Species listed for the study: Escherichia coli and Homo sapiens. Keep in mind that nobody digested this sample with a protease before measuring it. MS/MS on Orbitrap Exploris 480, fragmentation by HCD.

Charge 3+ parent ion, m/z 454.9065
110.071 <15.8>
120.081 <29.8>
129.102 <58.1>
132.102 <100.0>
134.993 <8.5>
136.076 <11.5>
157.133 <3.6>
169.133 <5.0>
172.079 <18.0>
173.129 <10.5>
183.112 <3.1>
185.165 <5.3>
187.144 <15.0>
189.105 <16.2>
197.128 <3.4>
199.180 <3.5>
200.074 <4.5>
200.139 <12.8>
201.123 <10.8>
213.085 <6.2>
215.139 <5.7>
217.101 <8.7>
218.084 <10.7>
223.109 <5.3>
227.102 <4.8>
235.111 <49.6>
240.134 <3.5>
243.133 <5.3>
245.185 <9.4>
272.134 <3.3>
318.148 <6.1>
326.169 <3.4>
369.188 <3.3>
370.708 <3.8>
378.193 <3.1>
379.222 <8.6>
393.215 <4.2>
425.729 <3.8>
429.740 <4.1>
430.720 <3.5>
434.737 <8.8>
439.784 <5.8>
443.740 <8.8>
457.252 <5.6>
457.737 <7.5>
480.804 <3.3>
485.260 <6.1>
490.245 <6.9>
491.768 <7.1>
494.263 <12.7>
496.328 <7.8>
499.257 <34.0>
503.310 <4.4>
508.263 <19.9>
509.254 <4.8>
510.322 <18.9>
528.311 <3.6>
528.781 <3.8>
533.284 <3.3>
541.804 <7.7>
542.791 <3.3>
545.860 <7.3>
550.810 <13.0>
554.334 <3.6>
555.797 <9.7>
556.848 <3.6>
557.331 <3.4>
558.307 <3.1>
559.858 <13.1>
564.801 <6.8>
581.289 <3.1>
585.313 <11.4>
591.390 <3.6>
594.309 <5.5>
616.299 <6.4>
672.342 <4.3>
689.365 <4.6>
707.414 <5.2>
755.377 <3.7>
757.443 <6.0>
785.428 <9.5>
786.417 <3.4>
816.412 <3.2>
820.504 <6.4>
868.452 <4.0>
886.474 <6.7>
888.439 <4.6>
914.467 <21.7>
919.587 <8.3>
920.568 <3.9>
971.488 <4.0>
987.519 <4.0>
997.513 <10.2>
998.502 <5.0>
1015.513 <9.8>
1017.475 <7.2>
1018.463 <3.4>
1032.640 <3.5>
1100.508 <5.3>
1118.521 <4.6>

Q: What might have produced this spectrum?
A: DRGKQSLETICL
Estimated probability: 99%

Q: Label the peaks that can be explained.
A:
m/z 132.10: y1
m/z 217.10: y2-H2O
m/z 235.11: y2
m/z 272.13: b2
m/z 318.15: int. TIC
m/z 393.22: b7²⁺
m/z 457.25: b4
m/z 457.74: b8²⁺
m/z 499.26: b9-H2O²⁺
m/z 508.26: b9²⁺
m/z 555.80: b10-H2O²⁺
m/z 564.80: b10²⁺
m/z 585.31: b5
m/z 616.30: b11²⁺
m/z 672.34: b6
m/z 785.43: b7
m/z 886.47: a8
m/z 888.44: y8-H2O
m/z 914.47: b8
m/z 987.52: a9
m/z 997.51: b9-H2O
m/z 998.50: b9-NH3
m/z 1015.51: b9

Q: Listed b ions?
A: b2, b4, b5, b6, b7, b8, b9, b10 and b11.

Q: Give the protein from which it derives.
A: Serine/threonine-protein phosphatase PP1-alpha catalytic subunit (PPP1CA, P62136, Homo sapiens), residues 95 to 106 (other genes whose proteins hold it: 2).

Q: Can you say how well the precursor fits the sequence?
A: Using the theoretical m/z of 454.9064, one obtains an error of +0.3 ppm.

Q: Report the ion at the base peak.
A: m/z 132.102, ion y1, the last residue (L), charge 1+.